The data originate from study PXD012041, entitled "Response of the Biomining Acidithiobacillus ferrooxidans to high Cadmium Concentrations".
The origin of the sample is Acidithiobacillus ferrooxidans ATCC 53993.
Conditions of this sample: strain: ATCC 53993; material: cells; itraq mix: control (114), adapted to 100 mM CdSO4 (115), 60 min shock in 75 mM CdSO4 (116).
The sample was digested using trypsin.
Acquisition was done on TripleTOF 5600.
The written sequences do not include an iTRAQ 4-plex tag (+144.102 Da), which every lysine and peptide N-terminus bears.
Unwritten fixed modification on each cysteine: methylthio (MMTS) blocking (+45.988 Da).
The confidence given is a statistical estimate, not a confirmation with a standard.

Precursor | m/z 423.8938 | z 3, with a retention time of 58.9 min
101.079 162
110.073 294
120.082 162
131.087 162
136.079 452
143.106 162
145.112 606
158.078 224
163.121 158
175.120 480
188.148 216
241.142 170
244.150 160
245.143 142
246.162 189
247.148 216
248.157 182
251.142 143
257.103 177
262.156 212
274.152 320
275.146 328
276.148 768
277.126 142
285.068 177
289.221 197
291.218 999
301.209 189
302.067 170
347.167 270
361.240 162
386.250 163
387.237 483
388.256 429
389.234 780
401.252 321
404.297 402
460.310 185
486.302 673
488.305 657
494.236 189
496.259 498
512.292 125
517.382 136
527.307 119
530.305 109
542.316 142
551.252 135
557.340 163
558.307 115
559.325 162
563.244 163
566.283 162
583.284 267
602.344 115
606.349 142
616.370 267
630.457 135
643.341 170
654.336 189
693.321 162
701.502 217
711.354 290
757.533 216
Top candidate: MIVAGASAYSR
Estimated probability: 0.99
PTMs: only the fixed ones
Monoisotopic mass: 1268.6669 Da
Share of listed intensity explained: 38%
Bond coverage: 9 of 10
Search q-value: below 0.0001
Taxon: Acidithiobacillus ferrooxidans
Residues whose order the peaks leave open: A8-Y9
Peak labels:
  175.120 y1
  262.156 y2
  496.259 y4
  583.284 y5
  654.336 y6
  711.354 y7
  276.148 b1
  389.234 b2
  488.305 b3
  616.370 b5
  693.321 y7-H2O
  347.167 y7-H2O²⁺
  248.157 a1
  361.240 a2
  460.310 a3
  136.079 immonium Y
  145.112 tag ion